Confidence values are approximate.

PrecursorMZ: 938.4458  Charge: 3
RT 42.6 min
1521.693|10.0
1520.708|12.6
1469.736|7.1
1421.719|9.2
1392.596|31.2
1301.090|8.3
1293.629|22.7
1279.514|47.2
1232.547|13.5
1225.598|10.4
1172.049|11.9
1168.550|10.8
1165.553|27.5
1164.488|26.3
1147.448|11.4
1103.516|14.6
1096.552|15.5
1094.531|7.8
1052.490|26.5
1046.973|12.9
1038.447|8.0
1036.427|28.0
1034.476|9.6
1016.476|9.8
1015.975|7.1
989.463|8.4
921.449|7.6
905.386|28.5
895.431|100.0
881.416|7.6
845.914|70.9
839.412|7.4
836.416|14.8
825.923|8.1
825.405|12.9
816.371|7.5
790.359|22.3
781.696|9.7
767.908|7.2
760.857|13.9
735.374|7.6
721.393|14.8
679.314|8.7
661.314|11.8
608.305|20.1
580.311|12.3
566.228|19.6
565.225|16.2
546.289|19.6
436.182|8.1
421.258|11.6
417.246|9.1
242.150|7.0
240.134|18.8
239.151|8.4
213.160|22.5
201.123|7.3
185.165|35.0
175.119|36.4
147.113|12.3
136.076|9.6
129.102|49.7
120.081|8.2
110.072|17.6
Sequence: LVEEHLDSEIQKLDQMDEDELER [99%]
Modified residues: none
Chemical formula: C117H189N31O47S
Monoisotopic mass: 2812.3073 Da
Backbone bonds with an ion: 17 of 22
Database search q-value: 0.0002
Organism: Homo sapiens
Precursor neutral mass: 2812.316 Da
Order not fixed by the main ion series: L1-V2, S8-E9, I10-Q11, L21-E22
Matched peaks: 110.072 -> imm(H), 175.119 -> y1+, 185.165 -> a2+, 213.160 -> b2+, 242.150 -> IQ internal, 417.246 -> y3+, 546.289 -> y4+, 580.311 -> a5+, 608.305 -> b5+, 661.314 -> y5+, 721.393 -> b6+, 760.857 -> y12++, 767.908 -> b13++, 790.359 -> y6+, 816.371 -> y13-NH3++, 836.416 -> b7+, 881.416 -> y14++, 905.386 -> y7+, 989.463 -> y16++, 1034.476 -> b9-H2O+, 1036.427 -> y8+, 1046.973 -> y17++, 1052.490 -> b9+, 1103.516 -> y18++, 1164.488 -> y9+, 1172.049 -> y19++, 1279.514 -> y10+, 1293.629 -> b11+, 1301.090 -> y21++, 1392.596 -> y11+, 1421.719 -> b12+

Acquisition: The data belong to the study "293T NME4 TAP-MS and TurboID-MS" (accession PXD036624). The sample was obtained from Homo sapiens. Sample conditions: strain: HEK293T; material: cells; treatment: bait: NME4. Cleaved with trypsin. Setup: Q Exactive HF, HCD.